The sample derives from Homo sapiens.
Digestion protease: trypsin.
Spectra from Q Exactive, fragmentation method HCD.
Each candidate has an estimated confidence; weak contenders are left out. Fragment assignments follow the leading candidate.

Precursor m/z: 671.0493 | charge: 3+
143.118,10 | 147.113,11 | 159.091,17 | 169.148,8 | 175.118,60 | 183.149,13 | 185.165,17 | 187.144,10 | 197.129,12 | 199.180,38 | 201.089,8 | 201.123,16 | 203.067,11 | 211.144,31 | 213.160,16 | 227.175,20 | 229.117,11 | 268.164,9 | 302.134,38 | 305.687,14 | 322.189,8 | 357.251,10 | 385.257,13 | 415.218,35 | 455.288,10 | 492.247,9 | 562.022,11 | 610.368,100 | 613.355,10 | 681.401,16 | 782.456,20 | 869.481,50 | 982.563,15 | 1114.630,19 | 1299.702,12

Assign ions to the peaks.
175.12: y1, 385.26: y3, 610.37: y5, 305.69: y5^2, 681.40: y6, 782.46: y7, 869.48: y8, 982.56: y9, 1299.70: y12, 203.07: b2, 302.13: b3, 415.22: b4, 613.36: b6, 183.15: internal-PI-CO, 185.17: internal-VL-CO, 201.12: internal-LS, 211.14: internal-PI, 213.16: internal-VL

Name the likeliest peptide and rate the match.
1. SDVLVVVVSMLSTAPQPIR 99%

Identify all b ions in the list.
b2, b3, b4 and b6.